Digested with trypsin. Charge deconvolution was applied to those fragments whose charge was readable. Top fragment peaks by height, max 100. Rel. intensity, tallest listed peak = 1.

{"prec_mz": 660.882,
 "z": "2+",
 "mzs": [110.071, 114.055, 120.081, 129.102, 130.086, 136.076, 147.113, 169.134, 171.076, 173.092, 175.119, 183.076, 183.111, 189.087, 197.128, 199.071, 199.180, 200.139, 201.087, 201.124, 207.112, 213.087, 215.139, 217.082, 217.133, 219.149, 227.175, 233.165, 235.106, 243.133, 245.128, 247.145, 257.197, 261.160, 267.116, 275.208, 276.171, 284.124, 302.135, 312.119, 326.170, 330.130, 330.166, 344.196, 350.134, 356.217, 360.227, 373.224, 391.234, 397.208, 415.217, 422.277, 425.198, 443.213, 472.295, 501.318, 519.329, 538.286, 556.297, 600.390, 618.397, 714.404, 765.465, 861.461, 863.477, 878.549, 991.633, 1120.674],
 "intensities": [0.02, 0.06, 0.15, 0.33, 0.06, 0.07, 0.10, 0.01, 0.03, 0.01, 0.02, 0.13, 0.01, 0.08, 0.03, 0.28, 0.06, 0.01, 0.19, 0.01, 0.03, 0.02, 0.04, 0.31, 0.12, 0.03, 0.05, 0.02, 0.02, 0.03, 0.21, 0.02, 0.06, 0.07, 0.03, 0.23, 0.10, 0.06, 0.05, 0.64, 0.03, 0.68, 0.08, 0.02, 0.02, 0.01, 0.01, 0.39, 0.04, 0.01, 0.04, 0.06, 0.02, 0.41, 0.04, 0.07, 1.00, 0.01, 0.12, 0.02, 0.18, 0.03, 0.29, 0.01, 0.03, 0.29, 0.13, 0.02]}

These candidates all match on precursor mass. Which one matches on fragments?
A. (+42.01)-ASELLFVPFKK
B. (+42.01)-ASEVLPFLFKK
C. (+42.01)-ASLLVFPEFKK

It's A: (+42.01)-ASELLFVPFKK. How many b and y ions match? 14 for A, 8 for B and 6 for C.

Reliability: secure, 99%
Assigned peaks: y1 at 147.113, y2 at 275.208, y3 at 422.277, y4 at 519.329, y5 at 618.397, y6 at 765.465, y7 at 878.549, y8 at 991.633, y9 at 1120.674, b1 at 114.055, b2 at 201.087, b3 at 330.130, b4 at 443.213, b5 at 556.297, y1-H2O at 129.102, y1-NH3 at 130.086, y2-H2O at 257.197, y4-H2O at 501.318, b2-H2O at 183.076, b3-H2O at 312.119, b4-H2O at 425.198, b5-H2O at 538.286, a2 at 173.092, a3 at 302.135, a4 at 415.217, int(VP-CO) at 169.134, int(SE-CO) at 189.087, int(VP) at 197.128, int(SE-H2O) at 199.071, int(LL-CO) at 199.180, int(EL-CO) at 215.139, int(SE) at 217.082, int(PF-CO) at 217.133, int(FV-CO) at 219.149, int(LL) at 227.175, int(LF-CO) at 233.165, int(EL) at 243.133, int(PF) at 245.128, int(FV) at 247.145, int(LF) at 261.160, int(FK) at 276.171, int(SEL) at 330.166, int(FVP) at 344.196, int(ELL) at 356.217, int(LFV) at 360.227, int(PFK) at 373.224, int(VPFK) at 472.295, immonium F at 120.081